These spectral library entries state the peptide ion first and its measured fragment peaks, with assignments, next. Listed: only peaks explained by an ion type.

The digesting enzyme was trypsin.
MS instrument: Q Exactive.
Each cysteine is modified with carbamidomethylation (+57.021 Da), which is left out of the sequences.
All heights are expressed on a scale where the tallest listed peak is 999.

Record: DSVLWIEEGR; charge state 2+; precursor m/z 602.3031
159.092 84 immonium W
175.120 145 y1
203.067 78 b2
232.141 125 y2
284.125 546 b3-H2O
302.136 388 b3
490.227 131 y4
789.394 999 y6
902.472 395 y7
Reliability: near certain